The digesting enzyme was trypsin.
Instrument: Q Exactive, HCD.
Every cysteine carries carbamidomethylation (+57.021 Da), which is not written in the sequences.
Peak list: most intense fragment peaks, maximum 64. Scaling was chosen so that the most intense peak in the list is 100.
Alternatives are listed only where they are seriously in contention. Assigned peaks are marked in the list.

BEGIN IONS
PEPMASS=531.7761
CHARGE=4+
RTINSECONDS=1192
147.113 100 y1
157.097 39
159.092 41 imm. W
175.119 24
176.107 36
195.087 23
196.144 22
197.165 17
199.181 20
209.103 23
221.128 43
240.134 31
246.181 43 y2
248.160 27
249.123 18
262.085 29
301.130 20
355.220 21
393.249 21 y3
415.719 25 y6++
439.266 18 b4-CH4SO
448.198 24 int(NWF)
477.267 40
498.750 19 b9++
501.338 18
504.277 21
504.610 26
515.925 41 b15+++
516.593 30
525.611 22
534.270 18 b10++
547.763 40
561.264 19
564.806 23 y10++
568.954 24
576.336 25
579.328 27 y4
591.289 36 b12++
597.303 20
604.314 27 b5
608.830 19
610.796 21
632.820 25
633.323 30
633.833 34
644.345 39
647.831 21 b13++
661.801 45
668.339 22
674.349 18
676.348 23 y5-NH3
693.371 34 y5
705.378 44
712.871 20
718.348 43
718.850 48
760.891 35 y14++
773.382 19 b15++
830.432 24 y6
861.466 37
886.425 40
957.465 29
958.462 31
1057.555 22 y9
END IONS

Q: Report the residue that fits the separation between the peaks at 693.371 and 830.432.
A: The distance between the peaks is 137.061, which fits the residue mass of histidine (H), 137.059.

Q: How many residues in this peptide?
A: It contains 19 residues.

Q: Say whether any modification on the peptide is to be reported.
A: Yes, namely oxidation on M4.

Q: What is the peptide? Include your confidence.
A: KLNM[Oxidation]TPTGHAGGIHNWFVK
How sure: near certain, 99%

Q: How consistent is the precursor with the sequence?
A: +0.9 ppm, based on a calculated m/z of 531.7756.

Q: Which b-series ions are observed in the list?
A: b5, b9, b10, b12, b13 and b15.

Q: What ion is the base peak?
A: The peak at m/z 147.113 is assigned to y1, which represents the last residue (K), charge 1+.